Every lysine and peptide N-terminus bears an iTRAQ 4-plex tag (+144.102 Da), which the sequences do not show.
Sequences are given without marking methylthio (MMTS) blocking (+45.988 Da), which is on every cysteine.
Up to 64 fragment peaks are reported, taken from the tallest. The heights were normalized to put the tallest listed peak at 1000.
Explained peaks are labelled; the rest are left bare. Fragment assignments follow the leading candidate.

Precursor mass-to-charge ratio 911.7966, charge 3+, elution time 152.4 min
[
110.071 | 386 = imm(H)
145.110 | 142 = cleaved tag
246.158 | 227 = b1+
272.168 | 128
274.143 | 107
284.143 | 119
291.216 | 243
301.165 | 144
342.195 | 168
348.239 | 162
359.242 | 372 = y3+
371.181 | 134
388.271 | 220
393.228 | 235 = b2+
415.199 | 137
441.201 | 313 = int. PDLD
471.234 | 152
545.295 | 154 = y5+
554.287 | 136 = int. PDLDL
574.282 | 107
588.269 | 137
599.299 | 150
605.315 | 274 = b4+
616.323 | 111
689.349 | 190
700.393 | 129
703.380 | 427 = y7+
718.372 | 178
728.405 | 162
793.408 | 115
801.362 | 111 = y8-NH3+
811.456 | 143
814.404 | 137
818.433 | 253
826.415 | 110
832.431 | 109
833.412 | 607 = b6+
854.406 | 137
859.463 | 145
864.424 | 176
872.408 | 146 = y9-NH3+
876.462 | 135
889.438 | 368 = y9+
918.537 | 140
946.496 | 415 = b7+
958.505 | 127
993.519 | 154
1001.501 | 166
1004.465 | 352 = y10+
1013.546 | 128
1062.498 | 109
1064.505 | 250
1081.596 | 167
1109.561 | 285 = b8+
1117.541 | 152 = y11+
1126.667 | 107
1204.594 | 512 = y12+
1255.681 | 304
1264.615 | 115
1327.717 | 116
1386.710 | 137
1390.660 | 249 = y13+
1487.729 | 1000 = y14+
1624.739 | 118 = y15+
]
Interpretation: TFPDLDLYHPWSIDADSAADLAR
Estimated confidence: secure
Modified residues: only the fixed ones
Molecular formula: C121[13C]3H181N30[15N]O39
Mass error: +17.4 ppm
From protein: Metalloprotease PmbA (DN052_04650, A0A2W1KSM5)
Organism: Acidithiobacillus ferrooxidans

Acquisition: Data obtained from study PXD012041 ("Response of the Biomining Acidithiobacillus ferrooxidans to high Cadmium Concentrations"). organism=Acidithiobacillus ferrooxidans ATCC 53993. Cells washed, sonicated; proteins precipitated, reduced (TCEP), alkylated (MMTS), trypsin-digested, iTRAQ 4-plex labelled (114 control, 115 adapted 100 mM CdSO4, 116 75 mM CdSO4 shock), pooled; nanoLC C18 250 min gradient, TripleTOF 5600 IDA. Conditions of this sample: strain: ATCC 53993; material: cells; itraq mix: control (114), adapted to 100 mM CdSO4 (115), 60 min shock in 75 mM CdSO4 (116). Proteins were digested with trypsin. Tandem mass spectra were obtained on TripleTOF 5600.